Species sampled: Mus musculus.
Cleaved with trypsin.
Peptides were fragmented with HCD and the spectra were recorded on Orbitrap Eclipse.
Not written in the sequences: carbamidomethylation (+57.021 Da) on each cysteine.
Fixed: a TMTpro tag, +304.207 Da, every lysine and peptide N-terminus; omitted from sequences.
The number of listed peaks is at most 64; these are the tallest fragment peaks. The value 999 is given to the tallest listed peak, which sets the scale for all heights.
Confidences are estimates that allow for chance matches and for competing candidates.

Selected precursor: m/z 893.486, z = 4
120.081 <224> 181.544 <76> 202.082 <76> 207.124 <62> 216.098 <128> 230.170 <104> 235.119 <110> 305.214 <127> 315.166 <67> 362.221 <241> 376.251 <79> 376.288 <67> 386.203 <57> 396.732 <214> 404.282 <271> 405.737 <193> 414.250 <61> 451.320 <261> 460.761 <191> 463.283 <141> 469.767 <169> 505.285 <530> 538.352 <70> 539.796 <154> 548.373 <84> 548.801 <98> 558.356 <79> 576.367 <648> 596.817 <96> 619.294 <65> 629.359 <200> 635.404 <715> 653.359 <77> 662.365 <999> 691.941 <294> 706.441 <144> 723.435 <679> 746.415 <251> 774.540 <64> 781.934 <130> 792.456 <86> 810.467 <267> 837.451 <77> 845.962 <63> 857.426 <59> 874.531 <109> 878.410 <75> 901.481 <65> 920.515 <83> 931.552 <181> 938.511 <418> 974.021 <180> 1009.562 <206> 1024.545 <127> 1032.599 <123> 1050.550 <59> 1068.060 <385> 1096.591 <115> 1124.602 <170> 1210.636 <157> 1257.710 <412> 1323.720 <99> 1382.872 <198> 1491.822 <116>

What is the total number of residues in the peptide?
The peptide has 30 residues.

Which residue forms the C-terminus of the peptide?
K (lysine).

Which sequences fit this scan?
ASIFSQASNLISTAGQQAPHPQTGPAAPSK
ID confidence: confident

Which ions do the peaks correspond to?
imm F: 120.081
int. SN: 202.082
int. PH-CO: 207.124
int. SQ: 216.098
int. PH: 235.119
cleaved tag: 305.214
int. SNL: 315.166
b1: 376.251
int. ASNL: 386.203
y1: 451.320
b2: 463.283
y2: 538.352
a3: 548.373
b3-H2O: 558.356
b3: 576.367
y10++: 629.359
y3: 635.404
y4: 706.441
b4: 723.435
y12++: 746.415
y13++: 781.934
b5-H2O: 792.456
b5: 810.467
y14-NH3++: 837.451
y14++: 845.962
y6: 874.531
y15-NH3++: 901.481
b6-H2O: 920.515
y7: 931.552
y17++: 974.021
b7: 1009.562
y18++: 1024.545
y8: 1032.599
y19++: 1068.060
b8: 1096.591
y20++: 1124.602
b9: 1210.636
y10: 1257.710
b10: 1323.720
y12: 1491.822

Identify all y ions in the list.
y1, y2, y3, y4, y6, y7, y8, y10, y12, y13, y14, y17, y18, y19 and y20.